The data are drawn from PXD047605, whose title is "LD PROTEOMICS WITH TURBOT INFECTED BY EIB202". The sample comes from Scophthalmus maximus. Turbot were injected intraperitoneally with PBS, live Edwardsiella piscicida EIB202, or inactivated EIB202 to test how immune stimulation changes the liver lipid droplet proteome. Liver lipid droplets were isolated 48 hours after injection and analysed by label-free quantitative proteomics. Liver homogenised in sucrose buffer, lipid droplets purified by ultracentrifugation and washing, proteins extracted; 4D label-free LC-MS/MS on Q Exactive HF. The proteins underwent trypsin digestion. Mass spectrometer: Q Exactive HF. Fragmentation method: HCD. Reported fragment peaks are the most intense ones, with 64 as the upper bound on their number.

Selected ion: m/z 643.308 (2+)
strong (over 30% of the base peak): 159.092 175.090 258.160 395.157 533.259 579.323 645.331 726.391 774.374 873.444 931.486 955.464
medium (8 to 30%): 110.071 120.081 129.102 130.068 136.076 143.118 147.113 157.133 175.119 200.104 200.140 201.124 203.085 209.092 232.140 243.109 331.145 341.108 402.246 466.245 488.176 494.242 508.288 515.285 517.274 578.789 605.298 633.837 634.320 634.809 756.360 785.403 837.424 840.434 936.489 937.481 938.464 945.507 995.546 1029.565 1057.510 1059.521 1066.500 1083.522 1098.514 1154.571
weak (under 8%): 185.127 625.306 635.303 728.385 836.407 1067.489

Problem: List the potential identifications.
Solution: EPWVEQDGLGR (prob. 0.90)

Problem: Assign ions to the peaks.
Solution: 159.092 -> Imm-W, 175.119 -> y1, 209.092 -> b2-H2O, 232.140 -> y2, 402.246 -> y4, 494.242 -> b4-H2O, 517.274 -> y5, 578.789 -> y10^2, 645.331 -> y6, 756.360 -> y7-H2O, 774.374 -> y7, 873.444 -> y8, 1059.521 -> y9

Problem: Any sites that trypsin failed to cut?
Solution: No.

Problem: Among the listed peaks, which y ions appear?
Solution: y1, y2, y4, y5, y6, y7, y8, y9 and y10.